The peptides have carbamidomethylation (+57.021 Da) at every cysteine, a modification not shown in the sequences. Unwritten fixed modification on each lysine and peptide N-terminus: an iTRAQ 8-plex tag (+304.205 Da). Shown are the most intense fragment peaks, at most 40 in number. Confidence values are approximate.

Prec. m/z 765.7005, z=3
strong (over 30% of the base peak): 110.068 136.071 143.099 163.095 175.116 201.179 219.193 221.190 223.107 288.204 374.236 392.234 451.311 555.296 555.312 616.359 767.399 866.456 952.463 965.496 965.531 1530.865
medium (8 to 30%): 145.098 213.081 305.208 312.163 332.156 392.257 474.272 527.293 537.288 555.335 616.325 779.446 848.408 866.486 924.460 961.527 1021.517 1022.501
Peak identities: {"y1 +R": 175.116, "y2 +L": 288.204, "y8": 965.496, "b2 +SY": 555.312, "b4 +PD": 767.399, "b6 +GQ": 952.463, "b2-H2O": 537.288}
Top hit: SYPDGQSYQVSYNVDLR - 90%
Chemical formula: C94[13C]7H151N26[15N]O34
Monoisotopic mass: 2294.1122 Da
Precursor error: -14.2 ppm
Share of listed intensity explained: 24%
Cleavage: one end was not made by the enzyme
Stretches of unproven order: S1-Y2, P3-D4, G5-Q6, S7-Q9, V10-D15

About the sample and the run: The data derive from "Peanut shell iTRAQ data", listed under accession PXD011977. Material from Arachis hypogaea was analysed. Protease: trypsin. Spectra were acquired on TripleTOF 5600.